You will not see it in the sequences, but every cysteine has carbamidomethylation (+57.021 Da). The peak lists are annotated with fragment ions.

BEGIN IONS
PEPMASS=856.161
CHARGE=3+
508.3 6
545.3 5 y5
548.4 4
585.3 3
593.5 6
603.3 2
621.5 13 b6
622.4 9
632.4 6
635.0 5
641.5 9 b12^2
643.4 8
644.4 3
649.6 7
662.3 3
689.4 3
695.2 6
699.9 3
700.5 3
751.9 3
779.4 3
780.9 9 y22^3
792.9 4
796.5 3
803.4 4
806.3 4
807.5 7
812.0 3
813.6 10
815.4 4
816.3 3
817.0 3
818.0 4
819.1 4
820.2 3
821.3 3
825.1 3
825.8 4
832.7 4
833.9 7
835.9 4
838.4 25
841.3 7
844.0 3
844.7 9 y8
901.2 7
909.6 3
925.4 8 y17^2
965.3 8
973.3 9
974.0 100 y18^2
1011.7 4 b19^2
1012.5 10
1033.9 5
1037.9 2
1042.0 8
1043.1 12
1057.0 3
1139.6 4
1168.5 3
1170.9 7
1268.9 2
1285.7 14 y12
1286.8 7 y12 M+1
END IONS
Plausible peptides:
#1 LISGIHPPPQKLPSKEGNKPSTLK, highly likely, 90%
Modifications: none
Formula: C116H196N32O33
Matched intensity: 39%
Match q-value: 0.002
Species: Mus musculus

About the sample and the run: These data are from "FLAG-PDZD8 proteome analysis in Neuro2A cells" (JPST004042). The material is from Mus musculus. Experimental condition: strain: Neuro2A; material: cells; extract: anti-FLAG immunoprecipitate, SDS-PAGE separated. The digestion used trypsin. Data acquired on LTQ Orbitrap. MS2 resolution: low (0.5 m/z tolerance).